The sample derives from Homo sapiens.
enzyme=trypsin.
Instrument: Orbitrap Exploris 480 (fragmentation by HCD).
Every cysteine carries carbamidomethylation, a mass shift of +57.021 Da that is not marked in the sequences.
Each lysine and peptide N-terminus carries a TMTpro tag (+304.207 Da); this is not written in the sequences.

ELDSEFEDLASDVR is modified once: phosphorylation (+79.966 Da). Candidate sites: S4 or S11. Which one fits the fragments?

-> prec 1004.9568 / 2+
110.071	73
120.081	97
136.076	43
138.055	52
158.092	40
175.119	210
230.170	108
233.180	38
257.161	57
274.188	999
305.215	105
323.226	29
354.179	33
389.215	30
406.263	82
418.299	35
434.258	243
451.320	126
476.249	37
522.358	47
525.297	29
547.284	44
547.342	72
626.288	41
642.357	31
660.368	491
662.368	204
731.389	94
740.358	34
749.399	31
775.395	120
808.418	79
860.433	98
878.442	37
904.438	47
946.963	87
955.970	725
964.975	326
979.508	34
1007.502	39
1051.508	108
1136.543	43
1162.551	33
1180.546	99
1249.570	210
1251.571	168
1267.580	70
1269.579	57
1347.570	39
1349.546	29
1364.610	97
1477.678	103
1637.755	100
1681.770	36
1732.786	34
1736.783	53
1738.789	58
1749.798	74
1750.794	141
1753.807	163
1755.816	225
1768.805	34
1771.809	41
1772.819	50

The modification resides on S4; written in full, ELDS[Phospho]EFEDLASDVR. The site that agrees with y6 at 660.368, y7 at 775.395 and y9 at 1051.508 is S4 and not S11.

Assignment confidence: very strong
Marked peaks:
175.119 → y1
274.188 → y2
389.215 → y3
476.249 → y4
547.284 → y5
660.368 → y6
775.395 → y7
904.438 → y8
1051.508 → y9
1180.546 → y10
434.258 → b1
547.342 → b2
662.368 → b3
1349.546 → b8
158.092 → y1-NH3
257.161 → y2-NH3
642.357 → y6-H2O
1249.570 → y11-H3PO4
1364.610 → y12-H3PO4
1477.678 → y13-H3PO4
731.389 → b4-H3PO4
860.433 → b5-H3PO4
1007.502 → b6-H3PO4
1136.543 → b7-H3PO4
1251.571 → b8-H3PO4
1637.755 → b12-H3PO4
406.263 → a1
955.970 → p-H3PO4 2+
120.081 → Imm-F
305.215 → tag ion